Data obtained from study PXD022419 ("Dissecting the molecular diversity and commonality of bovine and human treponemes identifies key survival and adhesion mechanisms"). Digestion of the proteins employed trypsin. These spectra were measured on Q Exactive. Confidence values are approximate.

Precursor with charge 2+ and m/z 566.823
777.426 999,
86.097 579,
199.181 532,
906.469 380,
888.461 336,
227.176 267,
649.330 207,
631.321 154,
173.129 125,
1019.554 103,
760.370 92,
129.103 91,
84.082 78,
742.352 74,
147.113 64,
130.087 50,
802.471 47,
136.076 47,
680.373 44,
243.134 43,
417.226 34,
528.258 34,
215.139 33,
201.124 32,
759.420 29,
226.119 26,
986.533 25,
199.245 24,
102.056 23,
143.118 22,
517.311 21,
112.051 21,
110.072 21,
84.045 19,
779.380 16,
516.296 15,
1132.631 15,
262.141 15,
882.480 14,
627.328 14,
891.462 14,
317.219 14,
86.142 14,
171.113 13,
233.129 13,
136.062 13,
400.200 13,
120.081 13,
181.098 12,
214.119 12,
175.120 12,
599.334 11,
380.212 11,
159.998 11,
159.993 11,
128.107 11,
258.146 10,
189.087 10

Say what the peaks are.
147.113 y1 +K; 262.141 y2 +D; 517.311 y4 +RV; 680.373 y5 +Y; 777.426 y6 +P; 906.469 y7 +E; 1019.554 y8 +L; 227.176 b2 +LL; 986.533 b8; 129.103 y1-18; 130.087 y1-17; 759.420 y6-18; 380.212 y6-18(2+); 888.461 y7-18; 199.181 a2; 1132.631 precursor; 215.139 internal-LE-28; 243.134 internal-LE; 417.226 internal-PYR; 516.296 internal-PYRV; 631.321 internal-PYRVD; 84.045 E-18 immonium; 84.082 K-17 immonium; 86.097 L/I immonium; 102.056 E immonium; 136.076 Y immonium

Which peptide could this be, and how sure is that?
LLEPYRVDK [firm]

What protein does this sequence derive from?
Ornithine carbamoyltransferase (argI, A0A0B7GUI7, Treponema phagedenis), residues 249 to 257.